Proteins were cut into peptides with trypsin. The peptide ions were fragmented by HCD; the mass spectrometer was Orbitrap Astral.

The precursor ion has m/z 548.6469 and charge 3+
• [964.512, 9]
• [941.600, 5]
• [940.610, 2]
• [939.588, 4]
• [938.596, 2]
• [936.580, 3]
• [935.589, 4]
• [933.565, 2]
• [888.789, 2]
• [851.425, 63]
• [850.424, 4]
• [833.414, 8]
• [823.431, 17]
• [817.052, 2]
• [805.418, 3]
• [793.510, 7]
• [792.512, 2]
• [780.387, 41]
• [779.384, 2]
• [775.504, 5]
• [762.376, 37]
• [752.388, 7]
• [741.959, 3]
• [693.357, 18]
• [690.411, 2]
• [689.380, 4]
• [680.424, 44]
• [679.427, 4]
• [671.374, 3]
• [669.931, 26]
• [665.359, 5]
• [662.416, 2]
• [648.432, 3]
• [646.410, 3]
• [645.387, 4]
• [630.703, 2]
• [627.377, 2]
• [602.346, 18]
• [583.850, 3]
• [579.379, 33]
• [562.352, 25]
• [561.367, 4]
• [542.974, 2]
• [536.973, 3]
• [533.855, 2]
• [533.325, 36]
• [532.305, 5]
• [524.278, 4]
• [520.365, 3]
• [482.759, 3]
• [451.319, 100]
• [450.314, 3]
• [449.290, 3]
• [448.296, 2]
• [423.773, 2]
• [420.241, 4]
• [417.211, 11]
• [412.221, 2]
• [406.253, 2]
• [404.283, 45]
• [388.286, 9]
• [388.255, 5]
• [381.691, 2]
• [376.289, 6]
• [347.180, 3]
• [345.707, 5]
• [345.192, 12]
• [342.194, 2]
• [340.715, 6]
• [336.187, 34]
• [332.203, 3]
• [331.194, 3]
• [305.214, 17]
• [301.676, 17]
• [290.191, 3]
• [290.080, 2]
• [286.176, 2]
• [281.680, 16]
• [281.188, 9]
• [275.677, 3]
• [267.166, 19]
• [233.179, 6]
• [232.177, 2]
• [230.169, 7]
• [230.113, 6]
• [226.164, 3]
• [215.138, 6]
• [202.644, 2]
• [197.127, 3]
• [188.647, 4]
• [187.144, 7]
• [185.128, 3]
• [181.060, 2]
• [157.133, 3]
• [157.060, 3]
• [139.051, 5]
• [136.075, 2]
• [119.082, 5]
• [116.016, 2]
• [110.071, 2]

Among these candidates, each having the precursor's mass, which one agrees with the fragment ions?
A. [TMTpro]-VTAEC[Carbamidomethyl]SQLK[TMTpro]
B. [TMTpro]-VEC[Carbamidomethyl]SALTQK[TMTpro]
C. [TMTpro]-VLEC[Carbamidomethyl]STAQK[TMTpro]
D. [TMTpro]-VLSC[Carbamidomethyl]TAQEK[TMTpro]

B, [TMTpro]-VEC[Carbamidomethyl]SALTQK[TMTpro]. b and y ion matches: 3 for A, 13 for B, 6 for C and 3 for D.

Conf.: 0.99
Assignments: [(451.319, "y1"), (226.164, "y1^2"), (579.379, "y2"), (290.191, "y2^2"), (680.424, "y3"), (340.715, "y3^2"), (793.510, "y4"), (404.283, "b1"), (533.325, "b2"), (693.357, "b3"), (780.387, "b4"), (851.425, "b5"), (964.512, "b6"), (561.367, "y2-18"), (562.352, "y2-17"), (281.680, "y2-17^2"), (662.416, "y3-18"), (332.203, "y3-17^2"), (775.504, "y4-18"), (388.255, "y4-18^2"), (423.773, "y5-18^2"), (933.565, "y6-18"), (762.376, "b4-18"), (833.414, "b5-18"), (376.289, "a1"), (665.359, "a3"), (752.388, "a4"), (823.431, "a5"), (542.974, "prec-17^3"), (157.133, "internal-AL-28"), (185.128, "internal-AL"), (187.144, "internal-LT-28"), (197.127, "internal-LT-18"), (215.138, "internal-LT"), (230.113, "internal-TQ"), (286.176, "internal-ALT"), (290.080, "internal-EC[Carbamidomethyl]"), (305.214, "cleaved tag")]